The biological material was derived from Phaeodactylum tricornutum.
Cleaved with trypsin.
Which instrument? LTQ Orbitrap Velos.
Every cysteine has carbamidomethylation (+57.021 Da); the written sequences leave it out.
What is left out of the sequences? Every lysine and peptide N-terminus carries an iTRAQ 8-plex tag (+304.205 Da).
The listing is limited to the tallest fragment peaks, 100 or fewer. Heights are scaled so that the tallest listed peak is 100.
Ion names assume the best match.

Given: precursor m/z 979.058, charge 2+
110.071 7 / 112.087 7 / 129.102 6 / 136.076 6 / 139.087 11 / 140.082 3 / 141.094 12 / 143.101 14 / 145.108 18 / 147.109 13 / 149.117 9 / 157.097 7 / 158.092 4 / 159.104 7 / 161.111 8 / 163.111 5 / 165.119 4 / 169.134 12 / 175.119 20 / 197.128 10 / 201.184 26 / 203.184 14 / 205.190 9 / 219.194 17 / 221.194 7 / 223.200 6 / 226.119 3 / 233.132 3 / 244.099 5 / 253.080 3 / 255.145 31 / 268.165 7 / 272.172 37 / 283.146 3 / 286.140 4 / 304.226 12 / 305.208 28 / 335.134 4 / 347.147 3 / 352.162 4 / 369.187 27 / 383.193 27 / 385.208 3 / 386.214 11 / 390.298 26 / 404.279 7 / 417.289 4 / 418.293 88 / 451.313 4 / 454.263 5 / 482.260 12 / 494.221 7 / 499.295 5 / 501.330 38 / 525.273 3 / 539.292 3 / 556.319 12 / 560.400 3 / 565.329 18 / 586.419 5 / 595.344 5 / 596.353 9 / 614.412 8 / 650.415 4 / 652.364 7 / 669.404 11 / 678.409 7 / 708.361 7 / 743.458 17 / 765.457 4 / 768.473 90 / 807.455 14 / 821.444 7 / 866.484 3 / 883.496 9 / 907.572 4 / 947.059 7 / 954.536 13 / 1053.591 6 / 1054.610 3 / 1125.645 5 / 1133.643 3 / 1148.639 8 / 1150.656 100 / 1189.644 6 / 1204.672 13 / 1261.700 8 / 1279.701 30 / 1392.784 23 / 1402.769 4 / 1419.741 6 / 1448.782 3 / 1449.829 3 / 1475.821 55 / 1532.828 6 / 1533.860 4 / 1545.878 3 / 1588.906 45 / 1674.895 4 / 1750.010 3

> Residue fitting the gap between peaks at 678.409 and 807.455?
The distance between the peaks is 129.046, which fits the residue mass of glutamate (E), 129.043.

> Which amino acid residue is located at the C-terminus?
Arginine (R)

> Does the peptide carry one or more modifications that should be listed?
Yes. Mods: oxidation on M2.

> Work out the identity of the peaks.
  175.119 y1 +R
  272.172 y2 +P
  386.214 y3 +N
  499.295 y4 +I
  556.319 y5 +G
  669.404 y6 +L
  768.473 y7 +V
  883.496 y8 +D
  954.536 y9 +A
  1053.591 y10 +V
  1150.656 y11 +P
  1279.701 y12 +E
  1392.784 y13 +I
  418.293 b1 +I
  565.329 b2 +M(ox)
  678.409 b3 +I
  807.455 b4 +E
  1189.644 b8
  158.092 y1-17
  255.145 y2-17
  369.187 y3-17
  539.292 y5-17
  866.484 y8-17
  1133.643 y11-17
  1261.700 y12-18
  1475.821 y14-64
  501.330 b2-64
  743.458 b4-64
  1125.645 b8-64
  390.298 a1
  650.415 a3
  947.059 prec-64^2
  169.134 int(PV-28)
  197.128 int(PV)
  268.165 int(PVA)
  286.140 int(VAD)
  383.193 int(PVAD)
  385.208 int(VADV)
  482.260 int(PVADV)
  595.344 int(PVADVL)
  112.087 imm. R-17

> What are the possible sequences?
IM(ox)IEPVADVLGINPR (99%)

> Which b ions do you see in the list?
b1, b2, b3, b4 and b8.

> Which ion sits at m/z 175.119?
m/z 175.119 is assigned as y1, that is, the last residue (R), charge 1+.

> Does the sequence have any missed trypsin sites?
Missed cleavages: none.

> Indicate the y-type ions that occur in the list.
y1, y2, y3, y4, y5, y6, y7, y8, y9, y10, y11, y12 and y13.